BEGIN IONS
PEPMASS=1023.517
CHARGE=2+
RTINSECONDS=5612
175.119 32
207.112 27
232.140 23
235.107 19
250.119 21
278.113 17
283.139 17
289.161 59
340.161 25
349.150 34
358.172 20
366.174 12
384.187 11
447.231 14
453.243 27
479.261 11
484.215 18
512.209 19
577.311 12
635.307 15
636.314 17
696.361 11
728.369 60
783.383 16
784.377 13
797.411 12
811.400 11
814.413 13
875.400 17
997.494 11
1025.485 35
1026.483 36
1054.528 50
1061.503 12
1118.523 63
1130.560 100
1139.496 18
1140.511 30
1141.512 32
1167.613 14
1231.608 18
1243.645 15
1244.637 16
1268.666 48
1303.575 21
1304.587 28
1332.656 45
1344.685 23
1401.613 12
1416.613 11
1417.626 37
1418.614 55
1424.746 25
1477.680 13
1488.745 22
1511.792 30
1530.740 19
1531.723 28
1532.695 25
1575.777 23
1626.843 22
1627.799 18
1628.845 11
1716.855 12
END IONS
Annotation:
ion	m/z
y(1)	175.119
y(2)	232.140
y(3)	289.161
b(5)-H2O	340.161
b(5)	358.172
b(6)-H2O	453.243
b(9)-H2O	696.361
y(7)	728.369
b(10)-H2O	797.411
y(8)-CH4SO	811.400
y(8)	875.400
y(11)-CH4SO	1054.528
y(10)	1061.503
y(11)	1118.523
y(12)-CH4SO	1167.613
y(12)	1231.608
y(13)-CH4SO	1268.666
y(13)	1332.656
y(15)-CH4SO	1424.746
y(15)	1488.745
y(16)	1575.777
Likeliest peptide: TAGGALSGVTIGSVM[Oxidation]PNLDGGR (99%)
Modifications: oxidation on M15
Chemical formula: C84H144N26O31S
Calculated mass: 2045.0212 Da
Bond coverage: 12 of 21
Protein's organism: Ruegeria pomeroyi
Measured neutral mass: 2045.019 Da
Probably co-isolated: MADTPGQTLPQQAEGLMTR, 2+, precursor 1022.99. Ions: y(5) 577.311, y(10) 1130.560, y(11) 1243.645, y(12) 1344.685

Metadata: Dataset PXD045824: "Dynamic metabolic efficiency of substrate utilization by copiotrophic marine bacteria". The study's record names Alteromonas macleodii and Ruegeria pomeroyi DSS-3. Experimental condition: strain: DSS-3; material: cells; medium: acetate. Enzyme: trypsin. Instrument | Orbitrap Fusion.